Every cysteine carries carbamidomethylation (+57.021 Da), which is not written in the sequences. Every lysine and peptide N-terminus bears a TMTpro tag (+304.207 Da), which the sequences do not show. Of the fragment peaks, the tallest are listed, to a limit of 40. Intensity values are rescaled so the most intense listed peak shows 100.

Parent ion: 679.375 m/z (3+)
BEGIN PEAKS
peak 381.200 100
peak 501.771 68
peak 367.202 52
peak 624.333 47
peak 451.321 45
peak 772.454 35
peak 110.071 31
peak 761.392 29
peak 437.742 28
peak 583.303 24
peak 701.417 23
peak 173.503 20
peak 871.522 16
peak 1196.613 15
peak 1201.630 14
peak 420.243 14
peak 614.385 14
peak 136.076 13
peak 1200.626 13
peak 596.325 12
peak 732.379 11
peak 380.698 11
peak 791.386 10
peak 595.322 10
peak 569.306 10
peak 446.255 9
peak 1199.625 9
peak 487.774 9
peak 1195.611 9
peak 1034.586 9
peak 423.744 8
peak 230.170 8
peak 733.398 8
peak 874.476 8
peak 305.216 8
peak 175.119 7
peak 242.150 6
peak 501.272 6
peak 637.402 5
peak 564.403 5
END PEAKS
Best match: DFGHIQYVASYK
Conf.: 0.99
Modifications: only the fixed ones; Elemental formula: C83[13C]14H144N18[15N]4O25; Matched intensity: 68%; Protein match: Lactadherin (Mfge8, P21956); Precursor neutral mass: 2035.103 Da; Order not shown by the fragments: F2-G3
Assigned peaks:
| m/z | ion |
|---|---|
| 110.071 | imm H |
| 136.076 | imm Y |
| 242.150 | internal-IQ |
| 305.216 | cleaved tag |
| 381.200 | b4^2 |
| 420.243 | b1 |
| 437.742 | b5^2 |
| 451.321 | y1 |
| 501.771 | b6^2 |
| 583.303 | b7^2 |
| 614.385 | y2 |
| 624.333 | b3 |
| 701.417 | y3 |
| 733.398 | a4 |
| 761.392 | b4 |
| 772.454 | y4 |
| 871.522 | y5 |
| 874.476 | b5 |
| 1034.586 | y6 |

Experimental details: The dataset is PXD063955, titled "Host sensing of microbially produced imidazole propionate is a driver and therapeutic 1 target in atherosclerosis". The biological material was derived from Mus musculus. The digesting enzyme was trypsin. Precursors were fragmented using HCD; instrument: Orbitrap Fusion.